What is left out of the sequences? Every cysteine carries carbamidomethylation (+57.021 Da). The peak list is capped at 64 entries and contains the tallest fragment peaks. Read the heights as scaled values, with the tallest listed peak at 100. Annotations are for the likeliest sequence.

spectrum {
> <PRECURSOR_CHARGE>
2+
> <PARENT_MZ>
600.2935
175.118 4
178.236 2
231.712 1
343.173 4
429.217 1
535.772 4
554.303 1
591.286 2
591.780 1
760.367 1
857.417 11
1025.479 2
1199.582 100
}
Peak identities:
  175.118 y1
  343.173 b3
  429.217 y7^2
  535.772 y9^2
  591.286 precursor-H2O^2
  591.780 precursor-NH3^2
  760.367 y6
  857.417 y7
  1025.479 b9
  1199.582 precursor
Proposed sequence: EGRPYYSTAR
Probability correct: 0.90
Other candidates: none
Mods: none | Molecular formula: C52H78N16O17 | Mass error: -0.5 ppm | Cleavages seen: 4 of 9 | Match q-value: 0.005 | Precursor neutral mass: 1198.572 Da

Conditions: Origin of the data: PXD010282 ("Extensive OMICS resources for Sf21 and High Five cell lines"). Organisms in this study: Spodoptera frugiperda and Trichoplusia ni. Recorded for this sample: strain: High Five; material: cells; extract: tryptic peptides, high pH reversed-phase prefractionated; method: MaxQuant Andromeda peak list, HCD FTMS. Protease used: trypsin. Fragment peaks have been charge-reduced to 1+ wherever their charge could be determined.